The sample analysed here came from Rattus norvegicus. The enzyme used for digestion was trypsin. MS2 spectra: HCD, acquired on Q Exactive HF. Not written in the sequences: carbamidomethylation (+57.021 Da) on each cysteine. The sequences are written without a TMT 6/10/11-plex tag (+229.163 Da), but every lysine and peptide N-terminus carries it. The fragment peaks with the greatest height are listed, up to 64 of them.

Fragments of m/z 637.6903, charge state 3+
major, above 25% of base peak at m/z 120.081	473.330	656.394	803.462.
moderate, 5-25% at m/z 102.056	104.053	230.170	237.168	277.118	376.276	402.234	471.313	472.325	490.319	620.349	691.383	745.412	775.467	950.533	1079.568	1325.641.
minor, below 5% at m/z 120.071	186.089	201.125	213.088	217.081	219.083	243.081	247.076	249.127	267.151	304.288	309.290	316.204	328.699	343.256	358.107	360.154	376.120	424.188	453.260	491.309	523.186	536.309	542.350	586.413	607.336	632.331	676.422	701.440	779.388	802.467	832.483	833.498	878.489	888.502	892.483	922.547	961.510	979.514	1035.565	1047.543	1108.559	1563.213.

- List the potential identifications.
  1) LQANFFEMDIPK [high, 99%]

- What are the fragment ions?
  {"y2": 473.330, "F immonium": 120.081, "b5": 803.462, "b4": 656.394, "y1": 376.276, "b9": 1325.641, "whole tag": 230.170, "b6": 950.533, "b7": 1079.568, "b2": 471.313, "y2++": 237.168, "int FE": 277.118, "M immonium": 104.053, "E immonium": 102.056, "a5": 775.467, "y3": 586.413, "int EMD-H2O": 358.107, "y4": 701.440, "int MD": 247.076, "y5": 832.483, "b3": 542.350, "b1": 343.256, "int EMD": 376.120, "int FEMD": 523.186, "int AN": 186.089, "int FFE": 424.188}

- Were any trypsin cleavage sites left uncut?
  None were missed.

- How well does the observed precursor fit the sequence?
  The computed m/z is 637.6865; the error is therefore +5.9 ppm.